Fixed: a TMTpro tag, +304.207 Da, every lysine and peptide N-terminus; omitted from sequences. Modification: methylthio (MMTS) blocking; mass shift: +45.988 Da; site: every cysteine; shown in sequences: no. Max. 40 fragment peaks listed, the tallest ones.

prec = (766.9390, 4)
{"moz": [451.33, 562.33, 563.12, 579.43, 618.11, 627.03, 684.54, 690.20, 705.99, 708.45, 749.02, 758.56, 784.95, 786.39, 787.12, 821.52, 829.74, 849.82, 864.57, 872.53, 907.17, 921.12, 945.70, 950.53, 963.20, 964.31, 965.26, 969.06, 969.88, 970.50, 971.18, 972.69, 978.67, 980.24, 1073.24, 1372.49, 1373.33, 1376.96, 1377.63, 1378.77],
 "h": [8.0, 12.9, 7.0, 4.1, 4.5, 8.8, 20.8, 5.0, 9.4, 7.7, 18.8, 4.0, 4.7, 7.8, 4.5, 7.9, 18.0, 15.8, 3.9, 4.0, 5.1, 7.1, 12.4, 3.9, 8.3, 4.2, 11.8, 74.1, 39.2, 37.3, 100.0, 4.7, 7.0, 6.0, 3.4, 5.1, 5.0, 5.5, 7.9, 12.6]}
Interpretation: AVTKDEDEWKELEQK, 0.99
PTMs: only the fixed ones | Elemental formula: C112[13C]28H226N24[15N]8O42 | Mass error: +1.1 ppm | Taxon: Homo sapiens | Observed mass: 3063.727 Da | Order taken from the database: A1-D5, W9-K10
Ion assignments:
y1 451.33
y2 579.43
y3 708.45
y4 821.52
y5 950.53
y7(2+) 784.95
y8(2+) 849.82
y9(2+) 907.17
y10(2+) 971.18
b6(2+) 627.03
b7(2+) 684.54
b10(3+) 705.99
b13(3+) 829.74
b5(2+) or y2-17 562.33
b8(2+) or b11(3+) 749.02

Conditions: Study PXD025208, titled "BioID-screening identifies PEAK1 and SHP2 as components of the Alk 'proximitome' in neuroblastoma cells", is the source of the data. The material is from Homo sapiens. Streptavidin pull-down of biotinylated proteins, on-bead LysC/trypsin digestion, TMTpro 16-plex labelling, high-pH reversed-phase fractionation into 5 fractions; nanoLC C18 on Orbitrap Fusion Lumos, SPS-MS3 reporter quantitation. The sample: strain: neuroblastoma cell line expressing inducible ALK-BirA*; material: cells; extract: streptavidin pull-down of biotinylated proteins. Digested with trypsin. MS instrument: Orbitrap Fusion Lumos | fragmentation: CID. Fragment tolerance: 0.5 m/z.